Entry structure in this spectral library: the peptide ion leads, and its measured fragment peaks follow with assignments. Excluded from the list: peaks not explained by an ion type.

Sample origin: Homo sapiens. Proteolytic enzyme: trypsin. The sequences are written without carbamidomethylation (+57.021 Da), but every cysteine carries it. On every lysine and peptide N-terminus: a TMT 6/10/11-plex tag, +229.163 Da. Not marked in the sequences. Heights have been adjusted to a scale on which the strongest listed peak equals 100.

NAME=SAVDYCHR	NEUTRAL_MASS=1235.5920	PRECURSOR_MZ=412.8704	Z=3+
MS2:
110.0716 : 39 (Imm-H); 112.0873 : 7 (Imm-R-NH3); 133.0431 : 14 (Imm-C(cam)); 136.0758 : 98 (Imm-Y)
175.1190 : 49 (y1); 230.1703 : 21 (cleaved tag); 270.1018 : 1 (internal CH-CO); 289.2078 : 10 (a1)
294.1673 : 4 (y2-H2O); 295.1523 : 10 (y2-NH3); 298.0975 : 13 (internal CH); 312.1780 : 28 (y2)
317.2024 : 49 (b1); 360.2449 : 33 (a2); 370.2283 : 6 (b2-H2O); 388.2397 : 100 (b2)
455.1846 : 7 (y3-NH3); 459.3144 : 9 (a3); 461.1639 : 1 (internal YCH); 472.2085 : 39 (y3)
487.3076 : 26 (b3); 602.3351 : 58 (b4); 618.2476 : 2 (y4-NH3); 635.2729 : 20 (y4)
733.2723 : 3 (y5-NH3); 737.4033 : 2 (a5); 750.3003 : 14 (y5); 765.3998 : 2 (b5)
Confidence: almost certain, 99%